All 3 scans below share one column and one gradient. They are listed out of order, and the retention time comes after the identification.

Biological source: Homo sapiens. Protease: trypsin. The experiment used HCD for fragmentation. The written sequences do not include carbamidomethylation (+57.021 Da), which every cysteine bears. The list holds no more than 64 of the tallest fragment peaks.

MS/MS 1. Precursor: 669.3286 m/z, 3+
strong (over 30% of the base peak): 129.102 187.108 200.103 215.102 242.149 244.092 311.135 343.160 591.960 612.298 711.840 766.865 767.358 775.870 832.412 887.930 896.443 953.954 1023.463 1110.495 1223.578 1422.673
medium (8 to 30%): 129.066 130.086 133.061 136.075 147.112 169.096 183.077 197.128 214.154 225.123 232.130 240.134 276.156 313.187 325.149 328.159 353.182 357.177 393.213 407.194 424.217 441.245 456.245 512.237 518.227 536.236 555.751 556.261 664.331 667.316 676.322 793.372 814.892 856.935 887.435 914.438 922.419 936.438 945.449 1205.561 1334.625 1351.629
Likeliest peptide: VDQLQAQLSTQ[Deamidated]EKEMEK
Confidence in the match: near certain, 99%
Runners-up: nothing close
Peak labels: y1 at 147.112, y2 at 276.156, y3 at 407.194, y4 at 536.236, y5 at 664.331, y6 at 793.372, y7 at 922.419, y8 at 1023.463, y8^2 at 512.237, y9 at 1110.495, y9^2 at 555.751, y10 at 1223.578, y10^2 at 612.298, y11 at 1351.629, y11^2 at 676.322, y12 at 1422.673, y12^2 at 711.840, y13^2 at 775.870, y14^2 at 832.412, y15^2 at 896.443, y16^2 at 953.954, b2 at 215.102, b3 at 343.160, b4 at 456.245, y1-H2O at 129.102, y1-NH3 at 130.086, y4-H2O at 518.227, y10-H2O at 1205.561, y11-H2O^2 at 667.316, y13-H2O^2 at 766.865, y13-NH3^2 at 767.358, y15-H2O^2 at 887.435, y15-NH3^2 at 887.930, y16-NH3^2 at 945.449, b3-H2O at 325.149, a2 at 187.108, internal-QA at 200.103, internal-QL-CO at 214.154, internal-QL at 242.149, internal-DQ at 244.092, internal-LQA at 313.187, internal-QAQ at 328.159, internal-DQL at 357.177, internal-QLQA at 441.245
Retention time: 36.3 min

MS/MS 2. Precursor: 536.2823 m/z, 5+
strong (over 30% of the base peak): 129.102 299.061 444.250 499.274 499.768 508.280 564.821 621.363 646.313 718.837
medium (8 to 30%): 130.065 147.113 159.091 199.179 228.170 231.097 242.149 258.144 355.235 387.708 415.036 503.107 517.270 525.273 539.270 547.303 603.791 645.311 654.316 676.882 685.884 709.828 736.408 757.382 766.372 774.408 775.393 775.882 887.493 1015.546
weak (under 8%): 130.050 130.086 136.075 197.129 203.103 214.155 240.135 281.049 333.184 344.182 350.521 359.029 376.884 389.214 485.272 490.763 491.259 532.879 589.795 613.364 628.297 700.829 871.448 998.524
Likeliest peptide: VKEQKDYWETELLQLKEQNQK
Confidence in the match: near certain, 99%
Runners-up: nothing close
Peak labels: y1 at 147.113, y3 at 389.214, y4 at 517.270, y5 at 646.313, y6 at 774.408, y6^2 at 387.708, y7 at 887.493, y7^2 at 444.250, y8 at 1015.546, y8^2 at 508.280, y9^2 at 564.821, y9^3 at 376.884, y10^2 at 621.363, y11^2 at 685.884, y12^2 at 736.408, b2 at 228.170, b4 at 485.272, b5 at 613.364, b8^2 at 539.270, b9^2 at 603.791, b10^2 at 654.316, b11^2 at 718.837, y1-H2O at 129.102, y1-NH3 at 130.086, y2-NH3 at 258.144, y6-NH3 at 757.382, y8-NH3 at 998.524, y8-H2O^2 at 499.274, y8-NH3^2 at 499.768, y11-H2O^2 at 676.882, b10-H2O^2 at 645.311, b11-H2O^2 at 709.828, b12-H2O^2 at 766.372, prec-NH3^5 at 532.879, internal-ET-CO at 203.103, internal-LQ-CO at 214.155, internal-ET at 231.097, internal-LQ at 242.149, internal-TEL at 344.182, internal-LLQ at 355.235, imm Y at 136.075, imm W at 159.091
Retention time: 39.4 min

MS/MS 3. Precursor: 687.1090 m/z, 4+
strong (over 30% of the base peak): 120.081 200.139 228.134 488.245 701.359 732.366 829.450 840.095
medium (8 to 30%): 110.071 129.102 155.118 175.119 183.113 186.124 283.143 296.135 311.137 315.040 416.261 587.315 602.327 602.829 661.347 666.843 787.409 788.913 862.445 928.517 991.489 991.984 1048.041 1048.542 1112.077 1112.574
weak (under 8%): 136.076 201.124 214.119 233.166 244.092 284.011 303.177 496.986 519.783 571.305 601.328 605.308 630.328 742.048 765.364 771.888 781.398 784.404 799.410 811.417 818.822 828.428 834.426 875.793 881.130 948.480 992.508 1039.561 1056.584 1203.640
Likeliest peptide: NLSAHKISGNFLMEFQVKNVPSER
Confidence in the match: near certain, 99%
Runners-up: nothing close
Peak labels: y1 at 175.119, y4 at 488.245, y5 at 587.315, y6 at 701.359, y7 at 829.450, y8 at 928.517, y9 at 1056.584, y10 at 1203.640, y10^2 at 602.327, y11^2 at 666.843, y12^2 at 732.366, y13^2 at 788.913, y14^2 at 862.445, y17^2 at 991.489, y18^2 at 1048.041, y19^2 at 1112.077, y20^3 at 787.409, y22^3 at 840.095, y22^4 at 630.328, b2 at 228.134, b14^2 at 771.888, y9-NH3 at 1039.561, y9-H2O^2 at 519.783, a2 at 200.139, internal-LS-H2O at 183.113, internal-NV-CO at 186.124, internal-LS at 201.124, internal-NV at 214.119, internal-SAH at 296.135, imm H at 110.071, imm F at 120.081, y10^2+i at 602.829, y17^2+i at 991.984, y18^2+i at 1048.542, y19^2+i at 1112.574
Retention time: 43.3 min